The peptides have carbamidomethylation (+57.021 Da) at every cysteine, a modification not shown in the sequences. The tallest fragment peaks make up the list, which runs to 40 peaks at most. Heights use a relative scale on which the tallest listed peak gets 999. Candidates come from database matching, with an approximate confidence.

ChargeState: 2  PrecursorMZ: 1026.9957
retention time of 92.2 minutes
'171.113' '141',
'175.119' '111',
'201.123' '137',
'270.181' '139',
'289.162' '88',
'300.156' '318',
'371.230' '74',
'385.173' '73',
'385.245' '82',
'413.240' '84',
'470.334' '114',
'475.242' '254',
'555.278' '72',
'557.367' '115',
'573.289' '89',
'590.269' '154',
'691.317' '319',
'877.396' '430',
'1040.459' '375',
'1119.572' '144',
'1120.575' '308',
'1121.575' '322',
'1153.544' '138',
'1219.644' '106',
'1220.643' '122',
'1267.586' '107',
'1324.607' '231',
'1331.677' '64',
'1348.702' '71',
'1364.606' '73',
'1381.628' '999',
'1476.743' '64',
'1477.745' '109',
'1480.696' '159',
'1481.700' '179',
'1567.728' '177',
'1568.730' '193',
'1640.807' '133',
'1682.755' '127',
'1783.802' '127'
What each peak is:
- 175.119: y1+ +R
- 289.162: y2+ +N
- 475.242: y3+ +W
- 590.269: y4+ +D
- 691.317: y5+ +T
- 877.396: y6+ +W
- 1040.459: y7+ +Y
- 1153.544: y8+ +L
- 1267.586: y9+ +N
- 1324.607: y10+ +G
- 1381.628: y11+ +G
- 1480.696: y12+ +V
- 1567.728: y13+ +S
- 1682.755: y14+ +D
- 1783.802: y15+ +T
- 171.113: b2+ +GI
- 270.181: b3+ +V
- 371.230: b4+ +T
- 573.289: b6+ +DS
- 1364.606: y11-NH3+
- 555.278: b6-H2O+
- 201.123: internal VT
- 1481.700: y12+ M+1
- 1568.730: y13+ M+1
Candidates, best first:
1. GIVTDSVGGNLYWTDWNR [almost certain]
Modified residues: none
Theoretical neutral mass: 2051.9701 Da
Precursor error: +3.3 ppm
Backbone bonds with an ion: 16 of 17
Organism: Cricetulus griseus
Order not shown by the fragments: G1-I2
Probably mixed in: AIDIYEQVGTSAMDSPLLK (2+), giving b3+ 300.156, b4+ 413.240, y4+ 470.334, y5+ 557.367, y11+ 1119.572

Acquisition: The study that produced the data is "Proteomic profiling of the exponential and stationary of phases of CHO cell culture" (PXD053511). organism=Cricetulus griseus. Protein digestion was performed with trypsin. Fragmentation by HCD; spectra measured on Orbitrap Eclipse.